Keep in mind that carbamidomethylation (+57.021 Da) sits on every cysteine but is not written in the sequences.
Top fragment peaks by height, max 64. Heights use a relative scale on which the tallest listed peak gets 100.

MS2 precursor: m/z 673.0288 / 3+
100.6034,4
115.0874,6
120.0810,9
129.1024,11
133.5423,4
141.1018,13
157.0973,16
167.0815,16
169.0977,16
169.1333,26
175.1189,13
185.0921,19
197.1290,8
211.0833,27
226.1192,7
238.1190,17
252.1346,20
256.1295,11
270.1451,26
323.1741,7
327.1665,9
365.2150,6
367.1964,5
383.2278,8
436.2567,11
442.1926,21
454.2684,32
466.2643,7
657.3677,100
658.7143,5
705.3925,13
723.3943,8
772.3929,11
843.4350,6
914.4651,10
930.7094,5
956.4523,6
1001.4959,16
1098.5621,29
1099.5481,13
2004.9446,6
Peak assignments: 175.1189 y1 +R, 657.3677 y6, 772.3929 y7 +D, 843.4350 y8 +A, 914.4651 y9 +A, 1001.4959 y10 +S, 1098.5621 y11 +P, 169.0977 b2 +PA, 270.1451 b3 +T, 383.2278 b4 +L, 454.2684 b5 +A, 723.3943 b8 +PAT, 252.1346 b3-H2O, 365.2150 b4-H2O, 436.2567 b5-H2O, 705.3925 b8-H2O, 141.1018 a2, 157.0973 internal-PS-CO, 167.0815 internal-PS-H2O, 169.1333 internal-PV-CO, 185.0921 internal-PS, 197.1290 internal-PV, 238.1190 internal-PSA-H2O, 256.1295 internal-PSA, 327.1665 internal-PSAA, 367.1964 internal-PATP, 442.1926 internal-PSAAD, 466.2643 internal-PATPV
Interpretation: PATLAPATPVPSAADPASQVR, near certain
PTMs: none; Calculated mass: 2016.0640 Da; Error: +0.3 ppm; Explained intensity: 82%; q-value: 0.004; Precursor neutral mass: 2016.065 Da; Order not shown by the fragments: P1-A2, P6-T8, P9-V10, P16-V20

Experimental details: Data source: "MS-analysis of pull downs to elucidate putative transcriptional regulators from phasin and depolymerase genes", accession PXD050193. Sample from Cupriavidus necator H16. Sample details: strain: Re2058/pCB113 (derived from H16); material: promoter pull-down eluate from crude protein extract; medium: mineral salts medium with canola oil and urea; treatment: promoter DNA pull-down. Protease for the digest: trypsin. Instrument used: Q Exactive HF. Fragments with a clear isotope pattern were recalculated as singly charged ions.